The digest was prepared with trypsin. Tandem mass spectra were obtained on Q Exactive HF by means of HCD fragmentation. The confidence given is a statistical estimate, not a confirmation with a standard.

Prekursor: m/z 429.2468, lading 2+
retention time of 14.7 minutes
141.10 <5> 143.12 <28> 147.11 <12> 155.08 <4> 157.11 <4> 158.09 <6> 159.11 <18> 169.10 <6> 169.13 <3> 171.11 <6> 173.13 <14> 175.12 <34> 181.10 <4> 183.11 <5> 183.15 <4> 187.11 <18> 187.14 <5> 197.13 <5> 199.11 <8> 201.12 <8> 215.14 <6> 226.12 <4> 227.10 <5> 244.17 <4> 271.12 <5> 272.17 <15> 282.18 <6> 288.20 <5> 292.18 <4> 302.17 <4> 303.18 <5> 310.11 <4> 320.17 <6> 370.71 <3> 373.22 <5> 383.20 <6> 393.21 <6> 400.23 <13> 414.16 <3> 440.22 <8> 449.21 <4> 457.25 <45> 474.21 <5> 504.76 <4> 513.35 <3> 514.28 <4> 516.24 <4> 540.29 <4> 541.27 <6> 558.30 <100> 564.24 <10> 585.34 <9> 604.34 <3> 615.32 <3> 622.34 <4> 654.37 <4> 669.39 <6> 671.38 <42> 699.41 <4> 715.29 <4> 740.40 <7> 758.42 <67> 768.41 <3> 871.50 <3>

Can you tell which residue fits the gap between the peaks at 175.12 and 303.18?
Peak-to-peak difference 128.06; matches glutamine (Q), residue mass 128.06.

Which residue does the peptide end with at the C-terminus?
Arginine, symbol R.

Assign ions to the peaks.
175.12 = y1 +R, 303.18 = y2 +Q, 400.23 = y3 +P, 457.25 = y4 +G, 558.30 = y5 +T, 671.38 = y6 +I, 758.42 = y7 +S, 187.11 = b2 +VS, 157.11 = y1-H2O, 158.09 = y1-NH3, 383.20 = y3-NH3, 440.22 = y4-NH3, 540.29 = y5-H2O, 541.27 = y5-NH3, 740.40 = y7-H2O, 370.71 = y7-H2O 2+, 169.10 = b2-H2O, 282.18 = b3-H2O, 159.11 = a2, 155.08 = int GP, 173.13 = int SI-CO, 183.11 = int SI-H2O, 187.14 = int IT-CO, 197.13 = int IT-H2O, 201.12 = int SI, 215.14 = int IT, 226.12 = int PQ, 302.17 = int SIT

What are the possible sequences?
#1 VSITGPQR, probability 99%

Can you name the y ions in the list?
y1, y2, y3, y4, y5, y6 and y7.

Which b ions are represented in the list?
b2.

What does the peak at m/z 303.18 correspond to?
m/z 303.18 is assigned as y2, that is, the last 2 residues (QR), charge 1+.